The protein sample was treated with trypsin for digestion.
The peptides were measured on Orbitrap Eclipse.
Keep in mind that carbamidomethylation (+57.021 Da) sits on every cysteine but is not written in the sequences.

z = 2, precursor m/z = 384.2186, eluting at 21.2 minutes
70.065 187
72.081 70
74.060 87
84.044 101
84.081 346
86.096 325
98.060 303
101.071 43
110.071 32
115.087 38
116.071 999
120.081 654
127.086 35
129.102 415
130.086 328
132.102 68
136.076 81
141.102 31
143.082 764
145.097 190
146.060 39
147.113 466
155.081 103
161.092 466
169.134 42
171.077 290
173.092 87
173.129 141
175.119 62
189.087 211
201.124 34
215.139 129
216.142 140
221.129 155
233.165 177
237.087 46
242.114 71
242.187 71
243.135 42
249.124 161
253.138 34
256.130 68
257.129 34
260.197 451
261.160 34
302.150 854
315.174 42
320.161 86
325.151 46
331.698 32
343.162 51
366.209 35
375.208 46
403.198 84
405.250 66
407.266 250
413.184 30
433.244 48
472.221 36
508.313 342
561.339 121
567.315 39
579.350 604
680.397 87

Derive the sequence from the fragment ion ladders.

The precursor m/z of 384.2186 at charge 2+ translates to a neutral mass of 766.423 Da.

Stepping through the y ions from the C-terminus, beginning from water plus a proton (19.018):
y1 147.113: +128.095 = K
y2 260.197: +113.084 = L/I
y3 407.266: +147.069 = F
y4 508.313: +101.047 = T
y5 579.350: +71.037 = A
y6 680.397: +101.047 = T
End of the y ladder to MH+: 87.03 = S

The matched sequence, STATFIK, has a theoretical mass of 766.423 Da. The steps do not tell L from I, so the letters chosen there are not shown by the ladders.

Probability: 0.99
Peak identities:
int ATF-H2O	302.150
imm(F)	120.081
y5	579.350
y1	147.113
a2	161.092
y2	260.197
y1-H2O	129.102
imm(K-NH3)	84.081
y4	508.313
y1-NH3	130.086
imm(L/I)	86.096
b2-H2O	171.077
y3	407.266
b2	189.087
int TA-CO	145.097
int FI-CO	233.165
int TF	249.124
int TF-CO	221.129
y5-H2O	561.339
int TA-H2O	155.081
y6	680.397
int TA	173.092
imm(T)	74.060
int ATF	320.161
y2-H2O	242.187
b3-H2O	242.114
b4-H2O	343.162
int ATFI	433.244
int FI	261.160
y6-H2O++	331.698